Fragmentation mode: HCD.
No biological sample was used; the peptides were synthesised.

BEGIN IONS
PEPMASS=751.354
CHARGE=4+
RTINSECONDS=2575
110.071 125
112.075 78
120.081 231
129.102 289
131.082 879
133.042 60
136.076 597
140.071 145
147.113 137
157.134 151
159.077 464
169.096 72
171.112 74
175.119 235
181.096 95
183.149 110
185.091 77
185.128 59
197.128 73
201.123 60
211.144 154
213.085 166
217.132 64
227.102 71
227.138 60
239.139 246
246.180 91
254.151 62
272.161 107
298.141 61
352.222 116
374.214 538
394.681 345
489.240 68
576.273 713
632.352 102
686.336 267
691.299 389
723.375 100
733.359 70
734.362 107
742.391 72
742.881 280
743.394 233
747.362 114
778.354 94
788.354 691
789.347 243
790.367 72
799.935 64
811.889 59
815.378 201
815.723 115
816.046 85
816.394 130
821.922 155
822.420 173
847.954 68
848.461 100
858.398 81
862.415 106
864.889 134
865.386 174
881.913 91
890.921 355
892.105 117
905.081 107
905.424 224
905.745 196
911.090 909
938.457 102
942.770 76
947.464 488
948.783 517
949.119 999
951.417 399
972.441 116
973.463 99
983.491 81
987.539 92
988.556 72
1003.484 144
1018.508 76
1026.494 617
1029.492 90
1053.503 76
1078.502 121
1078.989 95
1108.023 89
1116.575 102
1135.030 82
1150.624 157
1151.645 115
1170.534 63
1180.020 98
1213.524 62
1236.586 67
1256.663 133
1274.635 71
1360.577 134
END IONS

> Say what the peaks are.
y_1 = 175.119; y_3 = 374.214; y_4 = 489.240; y_5 = 576.273; y_6 = 691.299; y_7 = 788.354; y_7^2 = 394.681; y_8 = 951.417; y_10 = 1213.524; y_11 = 1360.577; y_14^2 = 864.889; y_20^3 = 815.378; y_21^3 = 858.398; y_23^3 = 911.090; y_24^3 = 948.783; b_2 = 159.077; b_3 = 272.161; b_12 = 1274.635; b_15^2 = 821.922; b_18^2 = 1026.494; b_19^2 = 1108.023; y_19-NH3^2 = 1170.534; b_3-H2O = 254.151; b_10-NH3 = 1029.492; a_2 = 131.082; int. AL-CO = 157.134; int. LG = 171.112; int. SP = 185.091; int. AL = 185.128; int. PD = 213.085; imm F = 120.081; imm Y = 136.076; b_15^2 13C = 822.420; y_14^2 13C = 865.386; y_24^3 13C = 949.119

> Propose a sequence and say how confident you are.
SALGTESPRFLDRPDFFDYPDSDQAR
How sure: very strong